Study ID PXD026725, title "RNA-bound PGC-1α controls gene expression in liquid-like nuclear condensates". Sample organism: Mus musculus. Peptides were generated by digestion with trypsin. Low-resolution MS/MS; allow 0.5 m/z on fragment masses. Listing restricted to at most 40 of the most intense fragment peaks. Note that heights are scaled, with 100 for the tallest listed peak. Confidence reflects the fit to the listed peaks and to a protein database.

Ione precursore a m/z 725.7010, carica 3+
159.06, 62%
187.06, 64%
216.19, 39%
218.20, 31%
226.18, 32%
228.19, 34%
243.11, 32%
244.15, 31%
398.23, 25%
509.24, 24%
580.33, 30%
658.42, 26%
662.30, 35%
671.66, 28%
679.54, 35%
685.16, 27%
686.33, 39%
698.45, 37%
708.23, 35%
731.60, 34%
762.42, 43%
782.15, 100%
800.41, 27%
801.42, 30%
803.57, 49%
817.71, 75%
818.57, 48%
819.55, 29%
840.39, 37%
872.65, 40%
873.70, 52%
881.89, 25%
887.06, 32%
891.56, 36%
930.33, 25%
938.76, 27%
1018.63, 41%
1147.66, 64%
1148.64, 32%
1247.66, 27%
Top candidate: DALNQATSQVESKQNTELAK (confident)
Modified residues: none; Formula: C89H151N27O36; Calculated monoisotopic mass: 2174.0815 Da; Error: -0.2 ppm; Matched intensity: 44%; Bond coverage: 11 of 19
Matched peaks: [(159.06, "a2"), (187.06, "b2"), (218.20, "y2"), (658.42, "y6-NH3"), (731.60, "y13^2"), (782.15, "y14^2"), (801.42, "b8"), (803.57, "y7"), (817.71, "y15^2"), (881.89, "y16^2"), (930.33, "y17-NH3^2"), (938.76, "y17^2"), (1018.63, "y9"), (1147.66, "y10"), (1148.64, "y10 13C")]